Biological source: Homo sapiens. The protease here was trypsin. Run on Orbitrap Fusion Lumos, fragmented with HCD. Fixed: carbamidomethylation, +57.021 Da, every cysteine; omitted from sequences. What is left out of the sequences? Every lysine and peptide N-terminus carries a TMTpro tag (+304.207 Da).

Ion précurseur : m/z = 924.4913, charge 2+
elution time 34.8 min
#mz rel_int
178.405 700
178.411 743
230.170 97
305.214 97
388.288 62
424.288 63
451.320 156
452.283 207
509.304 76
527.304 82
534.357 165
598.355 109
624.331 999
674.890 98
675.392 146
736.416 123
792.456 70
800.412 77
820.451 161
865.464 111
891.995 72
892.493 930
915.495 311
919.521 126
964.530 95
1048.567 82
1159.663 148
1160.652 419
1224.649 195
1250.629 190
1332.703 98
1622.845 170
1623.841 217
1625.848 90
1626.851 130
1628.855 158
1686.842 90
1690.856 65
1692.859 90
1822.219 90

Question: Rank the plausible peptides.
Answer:
1. FGDPVVQ[+0.9840]SDM[+15.9949]K (confidence 99%)

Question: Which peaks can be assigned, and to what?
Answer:
305.214	cleaved tag
424.288	a1
451.320	y1
452.283	b1
509.304	b2
534.357	y2-CH4SO
598.355	y2
624.331	b3
736.416	y4-CH4SO
792.456	a5
800.412	y4
820.451	b5
865.464	y5-CH4SO
892.493	prec-CH4SO^2
919.521	b6
964.530	y6-CH4SO
1048.567	b7
1160.652	y8-CH4SO
1224.649	y8
1250.629	b9
1332.703	y10-CH4SO

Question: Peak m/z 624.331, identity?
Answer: mz=624.331; ion=b3; description=the first 3 residues (FGD), charge 1+

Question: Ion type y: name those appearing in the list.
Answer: y1, y2, y4 and y8.

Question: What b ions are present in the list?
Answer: b1, b2, b3, b5, b6, b7 and b9.

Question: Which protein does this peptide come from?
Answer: Heat shock 70 kDa protein 1A (HSPA1A, P0DMV8), residues 78 to 88.